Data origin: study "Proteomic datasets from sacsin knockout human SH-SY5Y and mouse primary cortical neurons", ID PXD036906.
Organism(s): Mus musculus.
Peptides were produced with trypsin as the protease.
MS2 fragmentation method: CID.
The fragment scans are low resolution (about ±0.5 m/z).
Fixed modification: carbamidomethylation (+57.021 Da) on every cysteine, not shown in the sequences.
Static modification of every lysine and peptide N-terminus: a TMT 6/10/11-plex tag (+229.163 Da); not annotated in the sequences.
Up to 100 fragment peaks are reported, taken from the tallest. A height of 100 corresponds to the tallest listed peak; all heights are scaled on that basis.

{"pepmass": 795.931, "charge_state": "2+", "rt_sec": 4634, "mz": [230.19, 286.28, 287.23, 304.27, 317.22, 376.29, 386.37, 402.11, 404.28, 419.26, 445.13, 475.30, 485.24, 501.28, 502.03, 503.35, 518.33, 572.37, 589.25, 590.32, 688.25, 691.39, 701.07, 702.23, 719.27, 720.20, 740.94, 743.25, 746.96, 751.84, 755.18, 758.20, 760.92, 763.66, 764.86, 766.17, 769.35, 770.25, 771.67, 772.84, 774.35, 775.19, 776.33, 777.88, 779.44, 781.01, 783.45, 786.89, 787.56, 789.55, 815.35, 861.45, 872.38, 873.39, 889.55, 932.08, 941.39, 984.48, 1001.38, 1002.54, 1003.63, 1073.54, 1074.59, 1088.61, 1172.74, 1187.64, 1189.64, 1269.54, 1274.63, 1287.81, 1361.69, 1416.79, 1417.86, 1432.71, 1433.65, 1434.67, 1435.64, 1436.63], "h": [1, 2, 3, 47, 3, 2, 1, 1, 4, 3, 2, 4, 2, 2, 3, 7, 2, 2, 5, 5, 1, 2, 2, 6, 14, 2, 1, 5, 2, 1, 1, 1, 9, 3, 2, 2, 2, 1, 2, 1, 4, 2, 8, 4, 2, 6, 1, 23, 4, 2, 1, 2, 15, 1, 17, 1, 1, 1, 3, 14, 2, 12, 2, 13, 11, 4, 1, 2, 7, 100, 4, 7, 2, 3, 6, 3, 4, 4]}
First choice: SSVSEGILAVDER, probability 0.99
Monoisotopic mass: 1589.8464 Da
Share of listed intensity explained: 73%
Backbone bonds with an ion: 12 of 12
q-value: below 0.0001
Protein match: Conserved oligomeric Golgi complex subunit 2 (Cog2, Q921L5)
Protein positions: 104-116
Measured neutral mass: 1589.847 Da
Labelled peaks: {"304.27": "y2+", "419.26": "y3+", "518.33": "y4+", "589.25": "y5+", "872.38": "y8+", "1001.38": "y9+", "1088.61": "y10+", "1187.64": "y11+", "1274.63": "y12+", "317.22": "b1+", "404.28": "b2+", "503.35": "b3+", "719.27": "b5+", "776.33": "b6+", "889.55": "b7+", "1002.54": "b8+", "1073.54": "b9+", "1172.74": "b10+", "1287.81": "b11+", "1416.79": "b12+", "287.23": "y2-NH3+", "1269.54": "b11-H2O+", "475.30": "a3+", "786.89": "precursor-H2O++", "720.20": "b5+ isotope", "873.39": "y8+ isotope", "1003.63": "b8+ isotope", "1074.59": "b9+ isotope", "1417.86": "b12+ isotope"}